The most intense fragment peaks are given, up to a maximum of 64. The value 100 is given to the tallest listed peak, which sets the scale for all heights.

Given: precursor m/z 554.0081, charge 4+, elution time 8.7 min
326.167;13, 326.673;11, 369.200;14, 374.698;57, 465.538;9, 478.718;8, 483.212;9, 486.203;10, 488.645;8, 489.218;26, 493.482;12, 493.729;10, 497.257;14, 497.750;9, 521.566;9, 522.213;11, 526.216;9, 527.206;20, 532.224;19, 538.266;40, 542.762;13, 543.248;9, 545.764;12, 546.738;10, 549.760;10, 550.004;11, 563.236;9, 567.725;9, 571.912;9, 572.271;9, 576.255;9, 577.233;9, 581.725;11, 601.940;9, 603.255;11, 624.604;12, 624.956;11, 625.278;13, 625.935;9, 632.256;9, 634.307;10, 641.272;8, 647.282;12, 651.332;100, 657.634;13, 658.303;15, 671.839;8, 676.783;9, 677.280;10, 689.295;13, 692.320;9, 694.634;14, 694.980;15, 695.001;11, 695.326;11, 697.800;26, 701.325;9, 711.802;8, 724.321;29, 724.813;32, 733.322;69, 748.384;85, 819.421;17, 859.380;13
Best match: [Formyl]-LTVASHEEM[Oxidation]HNTAPPGQGHR
Match probability: 0.30
Lower-ranked matches: LTVAS[Formyl]HEEM[Oxidation]HNTAPPGQGHR (prob. 0.30); LT[Formyl]VASHEEM[Oxidation]HNTAPPGQGHR (prob. 0.15); none of these (prob. 0.25)
Source protein: Protein S100-A9 (S100A9, P28783)
Protein positions: 86-105
Organism: Bos taurus
Neutral mass: 2212.003 Da
What each peak is, taking the likeliest candidate: y6 651.332, y7 748.384, b13++ 733.322, y7++ 374.698, b13-NH3++ 724.813, y13++ 724.321, b13+++ 489.218, b12++ 697.800, y8 819.421, y3 369.200, y4 497.257, y18+++ 657.634, y6++ 326.167, b12-NH3++ 689.295, y17+++ 624.604, b11++ 647.282, p-NH3++++ 549.760, y6-NH3 634.307, b14+++ 521.566, y15+++ 571.912, y13+++ 483.212, b12+++ 465.538

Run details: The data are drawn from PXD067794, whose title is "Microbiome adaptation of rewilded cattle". The analysed material came from Bos taurus. Sample conditions: material: feces; setting: rewilded free-ranging herd, forest and coastal foraging; extract: microbial cell protein, in-gel tryptic digest. Digested with trypsin. Measurements were performed with timsTOF Pro as the instrument.